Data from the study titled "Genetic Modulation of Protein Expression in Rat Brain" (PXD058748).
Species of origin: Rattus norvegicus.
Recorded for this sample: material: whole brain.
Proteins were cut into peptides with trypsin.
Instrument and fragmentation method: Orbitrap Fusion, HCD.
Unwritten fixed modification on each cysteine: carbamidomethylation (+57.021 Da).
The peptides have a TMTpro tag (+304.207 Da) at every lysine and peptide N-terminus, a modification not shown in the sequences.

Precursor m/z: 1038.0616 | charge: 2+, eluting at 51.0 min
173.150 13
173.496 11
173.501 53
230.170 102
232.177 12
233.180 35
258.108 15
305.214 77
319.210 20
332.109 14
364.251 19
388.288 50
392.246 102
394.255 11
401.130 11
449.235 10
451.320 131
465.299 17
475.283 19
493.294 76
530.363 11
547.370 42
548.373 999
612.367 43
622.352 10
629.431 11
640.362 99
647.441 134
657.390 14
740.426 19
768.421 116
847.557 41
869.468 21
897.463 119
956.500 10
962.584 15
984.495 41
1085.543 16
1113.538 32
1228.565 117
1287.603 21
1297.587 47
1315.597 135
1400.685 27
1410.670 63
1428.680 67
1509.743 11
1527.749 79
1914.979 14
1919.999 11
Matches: {"STFQESEDSIVPK": 0.99}
Molecular formula: C79[13C]14H149N17[15N]4O31; Precursor mass error: +0.3 ppm; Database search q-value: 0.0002; Species: Rattus norvegicus
Fragment matches:
- QE internal, 258.108
- cleaved tag, 305.214
- SED internal, 332.109
- a1, 364.251
- b1, 392.246
- y1, 451.320
- a2, 465.299
- b2-H2O, 475.283
- b2, 493.294
- y2-H2O, 530.363
- y2, 548.373
- a3, 612.367
- b3-H2O, 622.352
- y3-H2O, 629.431
- b3, 640.362
- y3, 647.441
- a4, 740.426
- b4, 768.421
- y5, 847.557
- a5, 869.468
- b5, 897.463
- a6, 956.500
- y6, 962.584
- b6, 984.495
- a7, 1085.543
- b7, 1113.538
- b8, 1228.565
- a9, 1287.603
- b9-H2O, 1297.587
- b9, 1315.597
- a10, 1400.685
- b10-H2O, 1410.670
- b10, 1428.680
- b11-H2O, 1509.743
- b11, 1527.749